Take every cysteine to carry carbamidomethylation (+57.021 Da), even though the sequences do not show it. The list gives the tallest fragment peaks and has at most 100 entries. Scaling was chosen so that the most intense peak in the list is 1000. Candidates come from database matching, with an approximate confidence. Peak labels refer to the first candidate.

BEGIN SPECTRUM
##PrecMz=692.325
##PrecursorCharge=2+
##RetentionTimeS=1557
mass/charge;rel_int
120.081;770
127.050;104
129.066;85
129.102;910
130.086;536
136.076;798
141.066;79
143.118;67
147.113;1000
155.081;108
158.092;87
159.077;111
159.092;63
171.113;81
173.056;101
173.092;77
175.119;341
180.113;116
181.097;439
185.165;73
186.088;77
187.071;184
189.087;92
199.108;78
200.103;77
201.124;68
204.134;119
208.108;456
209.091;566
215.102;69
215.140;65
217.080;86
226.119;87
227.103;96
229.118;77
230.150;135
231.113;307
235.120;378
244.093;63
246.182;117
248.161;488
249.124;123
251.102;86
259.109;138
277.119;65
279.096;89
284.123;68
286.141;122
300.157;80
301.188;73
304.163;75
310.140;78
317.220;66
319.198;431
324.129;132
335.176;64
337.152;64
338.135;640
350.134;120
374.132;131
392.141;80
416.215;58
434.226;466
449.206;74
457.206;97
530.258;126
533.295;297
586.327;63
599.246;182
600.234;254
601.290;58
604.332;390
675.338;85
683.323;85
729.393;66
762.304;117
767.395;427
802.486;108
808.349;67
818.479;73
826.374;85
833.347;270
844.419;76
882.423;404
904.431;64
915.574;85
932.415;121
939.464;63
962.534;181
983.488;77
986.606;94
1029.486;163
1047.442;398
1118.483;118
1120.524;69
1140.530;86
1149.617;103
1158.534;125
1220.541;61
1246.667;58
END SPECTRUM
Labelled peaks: immonium F (120.081) | y1-H2O (129.102) | y1-NH3 (130.086) | immonium Y (136.076) | int. AV-CO (143.118) | y1 (147.113) | int. AT-H2O (155.081) | int. DA-CO (159.077) | int. AV (171.113) | int. AT (173.092) | int. DA (187.071) | int. PE-CO (199.108) | b2-H2O (208.108) | b2-NH3 (209.091) | int. VD (215.102) | b2 (226.119) | int. PE (227.103) | y2-H2O (230.150) | y2 (248.161) | int. EF-CO (249.124) | int. DY-CO (251.102) | int. EF-H2O (259.109) | int. EF (277.119) | int. DY (279.096) | int. AVD (286.141) | y3-H2O (301.188) | y3 (319.198) | b3-H2O (337.152) | b3-NH3 (338.135) | int. DYA (350.134) | y4-H2O (416.215) | y4 (434.226) | int. DYAV (449.206) | y5 (533.295) | y6-H2O (586.327) | b5-H2O (599.246) | b5-NH3 (600.234) | y6 (604.332) | p-H2O²⁺ (683.323) | b6-H2O (762.304) | y7 (767.395) | b7-H2O (833.347) | y8 (882.423) | b8-H2O (932.415) | y9 (1029.486) | b9-H2O (1047.442) | b10-H2O (1118.483) | y10-H2O (1140.530) | y10 (1158.534)
ID: QPEFDYAVDATK
Assignment confidence: confident, 99%
Competing matches: none found
Monoisotopic mass: 1382.6354 Da
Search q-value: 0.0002
Neutral mass: 1382.635 Da
Residues whose order the peaks leave open: Q1-P2

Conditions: The proteins underwent trypsin digestion. Run on Q Exactive HF, fragmented with HCD.